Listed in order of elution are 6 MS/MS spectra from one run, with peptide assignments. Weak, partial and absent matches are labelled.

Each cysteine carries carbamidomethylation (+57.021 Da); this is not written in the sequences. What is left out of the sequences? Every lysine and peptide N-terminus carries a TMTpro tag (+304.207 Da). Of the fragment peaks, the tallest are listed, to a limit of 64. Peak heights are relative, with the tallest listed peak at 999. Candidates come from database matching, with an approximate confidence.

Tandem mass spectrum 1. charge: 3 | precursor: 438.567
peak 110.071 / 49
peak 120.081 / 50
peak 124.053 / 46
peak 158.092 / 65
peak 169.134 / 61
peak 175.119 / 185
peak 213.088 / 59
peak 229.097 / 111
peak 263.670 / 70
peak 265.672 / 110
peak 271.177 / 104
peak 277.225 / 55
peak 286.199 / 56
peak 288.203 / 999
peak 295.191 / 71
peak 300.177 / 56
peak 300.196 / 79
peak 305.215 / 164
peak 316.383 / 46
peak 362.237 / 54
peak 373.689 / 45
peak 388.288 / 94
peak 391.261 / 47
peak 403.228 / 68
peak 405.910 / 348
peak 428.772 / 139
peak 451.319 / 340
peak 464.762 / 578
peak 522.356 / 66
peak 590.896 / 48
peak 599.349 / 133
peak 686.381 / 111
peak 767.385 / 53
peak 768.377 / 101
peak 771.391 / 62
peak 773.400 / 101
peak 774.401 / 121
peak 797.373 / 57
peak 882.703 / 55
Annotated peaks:
175.119	y1 +R
288.203	y2 +L
403.228	y3 +D
599.349	y5 +PV
300.177	y5^2
686.381	y6 +S
158.092	y1-NH3
271.177	y2-NH3
265.672	b2-H3PO4^2
464.762	b6-H3PO4^2
405.910	precursor-H3PO4^3
305.215	tag ion
Call: S(ph)RSPVDLR
Match confidence: 90%
Alternatives: SRS(ph)PVDLR [5%]
Same sequence; the site is what is uncertain.
Modifications: phosphorylation on S1 | Intensity explained: 58% | Backbone bonds with an ion: 5 of 7 | Neutral mass: 1312.679 Da | Residues the ladder does not order: S1-R2, P4-V5

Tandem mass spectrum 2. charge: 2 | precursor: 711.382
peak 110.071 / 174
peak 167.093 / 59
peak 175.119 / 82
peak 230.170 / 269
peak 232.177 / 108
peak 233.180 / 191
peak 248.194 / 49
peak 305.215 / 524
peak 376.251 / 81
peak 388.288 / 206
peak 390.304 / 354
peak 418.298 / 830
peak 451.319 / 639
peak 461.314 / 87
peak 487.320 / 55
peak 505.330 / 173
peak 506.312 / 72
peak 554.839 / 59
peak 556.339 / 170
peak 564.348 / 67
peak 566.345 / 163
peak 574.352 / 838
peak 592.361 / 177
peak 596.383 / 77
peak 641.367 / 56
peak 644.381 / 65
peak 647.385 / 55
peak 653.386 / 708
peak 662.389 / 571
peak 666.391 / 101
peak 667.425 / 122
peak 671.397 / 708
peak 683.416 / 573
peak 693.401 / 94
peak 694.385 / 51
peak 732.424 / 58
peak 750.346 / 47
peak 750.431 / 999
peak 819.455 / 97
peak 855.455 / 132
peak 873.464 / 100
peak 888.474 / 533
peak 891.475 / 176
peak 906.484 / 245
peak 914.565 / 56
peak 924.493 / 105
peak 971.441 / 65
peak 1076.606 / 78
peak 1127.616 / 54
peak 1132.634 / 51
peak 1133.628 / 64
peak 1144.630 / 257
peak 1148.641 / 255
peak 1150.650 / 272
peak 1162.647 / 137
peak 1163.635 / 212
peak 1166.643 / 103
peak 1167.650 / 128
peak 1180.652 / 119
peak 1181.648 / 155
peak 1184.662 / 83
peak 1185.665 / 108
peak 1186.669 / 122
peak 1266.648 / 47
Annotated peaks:
451.319	y1 +K
566.345	y2 +D
750.431	y4 +PS
418.298	b1 +I
505.330	b2 +S
971.441	b6
732.424	y4-H2O
819.455	y5-H3PO4
906.484	y6-H3PO4
487.320	b2-H2O
574.352	b3-H3PO4
873.464	b6-H3PO4
390.304	a1
662.389	precursor-H3PO4^2
305.215	tag ion
Call: ISS(ph)PSDK
Match confidence: 98%
Modifications: phosphorylation on S3 | Intensity explained: 42% | Backbone bonds with an ion: 5 of 6 | Neutral mass: 1420.749 Da | Residues the ladder does not order: P4-S5

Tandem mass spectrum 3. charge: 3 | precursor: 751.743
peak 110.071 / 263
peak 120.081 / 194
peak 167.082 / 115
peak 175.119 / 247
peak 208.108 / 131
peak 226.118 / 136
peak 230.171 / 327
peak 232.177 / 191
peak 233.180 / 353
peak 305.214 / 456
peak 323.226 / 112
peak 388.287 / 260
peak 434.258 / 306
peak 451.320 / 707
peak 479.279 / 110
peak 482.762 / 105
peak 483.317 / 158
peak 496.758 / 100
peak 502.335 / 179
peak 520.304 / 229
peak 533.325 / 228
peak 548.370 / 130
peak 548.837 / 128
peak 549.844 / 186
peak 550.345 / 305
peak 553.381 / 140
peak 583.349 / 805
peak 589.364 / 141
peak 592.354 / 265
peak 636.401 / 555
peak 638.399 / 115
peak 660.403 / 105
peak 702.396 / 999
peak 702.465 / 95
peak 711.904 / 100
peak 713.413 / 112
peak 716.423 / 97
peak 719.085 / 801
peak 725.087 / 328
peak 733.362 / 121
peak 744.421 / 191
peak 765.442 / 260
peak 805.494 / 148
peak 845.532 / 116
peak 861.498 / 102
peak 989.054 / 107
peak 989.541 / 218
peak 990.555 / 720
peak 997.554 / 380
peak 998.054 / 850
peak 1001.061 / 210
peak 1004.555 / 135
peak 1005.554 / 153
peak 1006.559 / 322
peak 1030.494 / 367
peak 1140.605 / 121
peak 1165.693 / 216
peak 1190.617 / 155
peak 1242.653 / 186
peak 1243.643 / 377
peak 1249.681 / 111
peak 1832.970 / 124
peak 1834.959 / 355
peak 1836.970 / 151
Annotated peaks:
451.320	y1 +K
636.401	y3 +GQ
765.442	y4 +E
990.555	y6 +PQ
434.258	b1 +E
533.325	b2 +V
483.317	b3^2 +K
548.837	b4^2 +M
1190.617	y8-H3PO4
861.498	y10-H3PO4^2
1165.693	b5-H3PO4
583.349	b5-H3PO4^2
719.085	precursor-H3PO4^3
305.214	tag ion
Call: EVKMS(ph)PQEGQK
Match confidence: 99%
Modifications: phosphorylation on S5 | Intensity explained: 34% | Backbone bonds with an ion: 8 of 10 | Neutral mass: 2252.207 Da | Residues the ladder does not order: P6-Q7, G9-Q10

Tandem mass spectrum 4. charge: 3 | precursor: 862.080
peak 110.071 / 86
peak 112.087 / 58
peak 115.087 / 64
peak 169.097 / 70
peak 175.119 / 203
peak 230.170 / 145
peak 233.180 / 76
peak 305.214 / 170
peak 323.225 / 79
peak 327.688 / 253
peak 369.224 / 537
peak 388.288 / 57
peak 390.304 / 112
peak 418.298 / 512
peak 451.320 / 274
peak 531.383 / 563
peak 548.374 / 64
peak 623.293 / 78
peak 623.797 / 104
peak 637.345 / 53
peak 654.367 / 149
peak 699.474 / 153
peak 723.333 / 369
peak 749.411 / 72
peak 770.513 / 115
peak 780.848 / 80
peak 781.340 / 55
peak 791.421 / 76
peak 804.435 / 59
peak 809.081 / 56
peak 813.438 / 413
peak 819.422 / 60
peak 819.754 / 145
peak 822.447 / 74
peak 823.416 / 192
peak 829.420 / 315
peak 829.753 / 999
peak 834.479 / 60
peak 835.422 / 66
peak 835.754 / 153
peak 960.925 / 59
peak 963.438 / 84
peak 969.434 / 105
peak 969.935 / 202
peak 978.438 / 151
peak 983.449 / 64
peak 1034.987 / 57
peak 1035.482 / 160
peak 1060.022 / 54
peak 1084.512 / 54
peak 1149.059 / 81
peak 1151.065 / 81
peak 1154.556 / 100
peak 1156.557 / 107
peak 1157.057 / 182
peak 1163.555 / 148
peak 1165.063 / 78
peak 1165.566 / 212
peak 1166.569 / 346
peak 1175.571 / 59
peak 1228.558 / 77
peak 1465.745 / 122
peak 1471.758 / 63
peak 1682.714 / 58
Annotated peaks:
175.119	y1 +R
369.224	y3 +PP
654.367	y5 +RE
327.688	y5^2
623.293	y12^2
723.333	y14^2 +AE
780.848	y15^2 +D
418.298	b1 +L
531.383	b2 +L
699.474	b4 +PA
770.513	b5 +A
637.345	y5-NH3
983.449	y9-NH3
1228.558	y12-NH3
978.438	y20-H3PO4^2
1034.987	b18-H2O^2
390.304	a1
829.420	precursor-H3PO4^3
169.097	PA internal
112.087	imm(R-NH3)
305.214	tag ion
623.797	y12^2 13C
Call: LLPAAS(ph)SDAESGTGSSDREPPR
Match confidence: 50%
Alternatives: LLPAASS(ph)DAESGTGSSDREPPR [40%]
Same sequence; the site is what is uncertain.
Neutral mass: 2583.218 Da

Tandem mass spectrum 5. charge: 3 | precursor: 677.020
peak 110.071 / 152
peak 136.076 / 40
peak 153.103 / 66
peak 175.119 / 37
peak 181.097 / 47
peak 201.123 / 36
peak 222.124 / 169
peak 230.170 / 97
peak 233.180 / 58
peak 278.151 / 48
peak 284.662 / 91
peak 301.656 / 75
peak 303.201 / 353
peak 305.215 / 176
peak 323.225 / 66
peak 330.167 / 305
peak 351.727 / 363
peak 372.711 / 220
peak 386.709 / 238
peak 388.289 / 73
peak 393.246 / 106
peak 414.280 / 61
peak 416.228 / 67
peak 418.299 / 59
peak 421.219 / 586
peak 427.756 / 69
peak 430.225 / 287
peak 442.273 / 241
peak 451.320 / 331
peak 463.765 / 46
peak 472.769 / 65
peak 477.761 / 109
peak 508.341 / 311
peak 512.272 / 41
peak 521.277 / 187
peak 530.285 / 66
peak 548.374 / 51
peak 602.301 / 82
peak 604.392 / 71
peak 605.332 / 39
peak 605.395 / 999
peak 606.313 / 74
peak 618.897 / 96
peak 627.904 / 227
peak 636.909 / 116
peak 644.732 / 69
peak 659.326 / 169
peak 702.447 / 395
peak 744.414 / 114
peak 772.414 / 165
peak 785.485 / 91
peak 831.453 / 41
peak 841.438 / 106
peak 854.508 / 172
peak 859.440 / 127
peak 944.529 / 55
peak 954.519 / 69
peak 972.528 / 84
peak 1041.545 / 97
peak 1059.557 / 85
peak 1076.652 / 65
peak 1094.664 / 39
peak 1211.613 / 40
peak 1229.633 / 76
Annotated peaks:
451.320	y1 +K
508.341	y2 +G
605.395	y3 +P
303.201	y3^2
702.447	y4 +P
351.727	y4^2
442.273	b1 +H
602.301	b2 +C
301.656	b2^2
659.326	b3 +G
330.167	b3^2
772.414	b4 +L
386.709	b4^2
859.440	b5 +S
430.225	b5^2
972.528	b6 +L
1059.557	b7 +S
530.285	b7^2
785.485	y5-H3PO4
393.246	y5-H3PO4^2
841.438	b5-H2O
421.219	b5-H2O^2
954.519	b6-H2O
477.761	b6-H2O^2
1041.545	b7-H2O
521.277	b7-H2O^2
1229.633	b9-H3PO4
414.280	a1
744.414	a4
831.453	a5
944.529	a6
201.123	LS internal
110.071	imm(H)
305.215	tag ion
Call: HCGLSLSST(ph)PPGK
Match confidence: 85%
Alternatives: HCGLSLSS(ph)TPPGK [10%]
Same sequence; the site is what is uncertain.
Modifications: phosphorylation on T9 | Intensity explained: 74% | Backbone bonds with an ion: 11 of 12 | Neutral mass: 2028.038 Da | Residues the ladder does not order: S8-T9

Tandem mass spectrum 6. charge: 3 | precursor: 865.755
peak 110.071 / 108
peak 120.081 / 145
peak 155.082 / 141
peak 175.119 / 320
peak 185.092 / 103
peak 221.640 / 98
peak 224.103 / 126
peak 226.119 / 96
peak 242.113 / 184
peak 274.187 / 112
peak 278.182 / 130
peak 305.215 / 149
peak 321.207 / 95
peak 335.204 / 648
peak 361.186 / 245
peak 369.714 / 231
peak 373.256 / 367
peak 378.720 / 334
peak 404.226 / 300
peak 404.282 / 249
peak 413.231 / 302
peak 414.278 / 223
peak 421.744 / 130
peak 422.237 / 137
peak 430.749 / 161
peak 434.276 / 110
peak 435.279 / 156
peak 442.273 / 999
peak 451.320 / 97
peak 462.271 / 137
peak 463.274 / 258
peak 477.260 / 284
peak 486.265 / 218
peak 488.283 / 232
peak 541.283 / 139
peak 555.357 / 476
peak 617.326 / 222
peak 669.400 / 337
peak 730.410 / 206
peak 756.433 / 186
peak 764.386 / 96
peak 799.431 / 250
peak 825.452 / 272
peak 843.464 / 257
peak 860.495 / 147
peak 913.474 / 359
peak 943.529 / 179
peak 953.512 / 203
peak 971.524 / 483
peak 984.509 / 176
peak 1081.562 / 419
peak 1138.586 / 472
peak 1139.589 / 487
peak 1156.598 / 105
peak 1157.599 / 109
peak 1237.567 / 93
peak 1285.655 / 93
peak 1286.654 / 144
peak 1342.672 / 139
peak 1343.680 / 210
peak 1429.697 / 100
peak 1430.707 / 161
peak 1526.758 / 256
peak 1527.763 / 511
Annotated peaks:
175.119	y1 +R
274.187	y2 +V
373.256	y3 +V
488.283	y4 +D
617.326	y5 +E
730.410	y6 +L
442.273	b1 +H
221.640	b1^2
555.357	b2 +L
278.182	b2^2
669.400	b3 +N
335.204	b3^2
756.433	b4 +S
378.720	b4^2
843.464	b5 +S
422.237	b5^2
971.524	b6 +Q
486.265	b6^2
799.431	y7-H3PO4
913.474	y8-H3PO4
984.509	y9-H3PO4
1081.562	y10-H3PO4
541.283	y10-H3PO4^2
1285.655	y12-H3PO4
1429.697	y14-H3PO4
1526.758	y15-H3PO4
369.714	b4-H2O^2
825.452	b5-H2O
413.231	b5-H2O^2
953.512	b6-H2O
477.260	b6-H2O^2
1138.586	b8-NH3
1342.672	b10-NH3
414.278	a1
943.529	a6
155.082	GP internal
185.092	PS internal
224.103	PSG-H2O internal
226.119	QP internal
242.113	PSG internal
110.071	imm(H)
120.081	imm(F)
305.215	tag ion
1139.589	b8-NH3 13C
1286.654	y12-H3PO4 13C
1343.680	b10-NH3 13C
1430.707	y14-H3PO4 13C
Call: HLNSSQPSGFGPANS(ph)LEDVVR
Match confidence: 99%
Modifications: phosphorylation on S15 | Intensity explained: 80% | Backbone bonds with an ion: 12 of 20 | Neutral mass: 2594.243 Da | Residues the ladder does not order: P7-S15

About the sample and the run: The sample was sourced from Homo sapiens. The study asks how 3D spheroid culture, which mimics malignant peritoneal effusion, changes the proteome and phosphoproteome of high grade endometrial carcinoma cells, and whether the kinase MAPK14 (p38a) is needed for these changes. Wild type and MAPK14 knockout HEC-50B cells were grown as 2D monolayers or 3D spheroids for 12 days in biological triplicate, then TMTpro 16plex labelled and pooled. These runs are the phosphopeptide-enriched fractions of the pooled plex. The sample: strain: HEC-50B; material: cells; time: 12 days culture; extract: phosphopeptides (Fe-NTA enrichment); mixed conditions: wild type and MAPK14 knockout, 2D monolayer and 3D spheroid; fraction: 1. Digestion protease: trypsin. These are HCD spectra acquired on Orbitrap Exploris 480.